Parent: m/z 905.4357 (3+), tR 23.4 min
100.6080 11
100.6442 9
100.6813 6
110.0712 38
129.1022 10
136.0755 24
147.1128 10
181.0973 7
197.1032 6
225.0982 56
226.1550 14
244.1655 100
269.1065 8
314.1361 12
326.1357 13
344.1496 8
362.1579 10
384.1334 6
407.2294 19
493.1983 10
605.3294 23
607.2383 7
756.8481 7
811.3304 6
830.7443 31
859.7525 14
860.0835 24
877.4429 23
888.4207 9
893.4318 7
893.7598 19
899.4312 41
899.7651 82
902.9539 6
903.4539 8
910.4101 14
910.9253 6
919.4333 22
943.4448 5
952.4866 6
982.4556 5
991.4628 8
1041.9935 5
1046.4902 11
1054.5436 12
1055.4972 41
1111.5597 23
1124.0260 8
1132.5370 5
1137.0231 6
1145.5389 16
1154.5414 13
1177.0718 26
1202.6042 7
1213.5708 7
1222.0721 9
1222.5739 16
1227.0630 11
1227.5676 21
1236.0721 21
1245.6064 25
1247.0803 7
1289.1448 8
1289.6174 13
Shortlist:
1. HSHMNGFVFNGQRPLDGSQPTYPK, probability 0.99
Mass error: +1.2 ppm; Explained intensity: 81%; Backbone bonds with an ion: 14 of 23; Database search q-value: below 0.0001; Source protein: Sulfatase (Amuc_1074, B2UR15); Precursor neutral mass: 2713.285 Da
Annotated peaks: y1+ +K = 147.11, y2+ +P = 244.17, y3+ +Y = 407.23, y5+ +PT = 605.33, y8+ +GSQ = 877.44, y11+ +PLD = 1202.60, y16++ = 902.95, y17++ +V = 952.49, y19++ +GF = 1054.54, y20++ +N = 1111.56, y21++ +M = 1177.07, y22++ +H = 1245.61, y22+++ = 830.74, y23+++ +S = 859.75, b2+ +HS = 225.10, b3+ +H = 362.16, b4+ +M = 493.20, b5+ +N = 607.24, b7+ +GF = 811.33, b13++ = 756.85, b16++ +PLD = 919.43, b18++ +GS = 991.46, b19++ +Q = 1055.50, b21++ +PT = 1154.54, b22++ +Y = 1236.07, y1-H2O+ = 129.10, y2-H2O+ = 226.16, b3-H2O+ = 344.15, b16-NH3++ = 910.93, b18-H2O++ = 982.46, b19-H2O++ = 1046.49, b21-H2O++ = 1145.54, b22-H2O++ = 1227.06, b22-NH3++ = 1227.57, a2+ = 197.10, precursor-H2O+++ = 899.43, precursor-NH3+++ = 899.77, internal HM = 269.11, H immonium = 110.07, Y immonium = 136.08, y23+++ isotope = 860.08, y16++ isotope = 903.45

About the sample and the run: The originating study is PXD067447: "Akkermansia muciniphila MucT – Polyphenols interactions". The analysed material came from Akkermansia muciniphila ATCC BAA-835. Recorded for this sample: strain: MucT (ATCC BAA-835); material: cells; medium: basal medium; treatment: vehicle control; time: 12 h. Cleaved with trypsin. Instrument and fragmentation method: Orbitrap Exploris 480, HCD.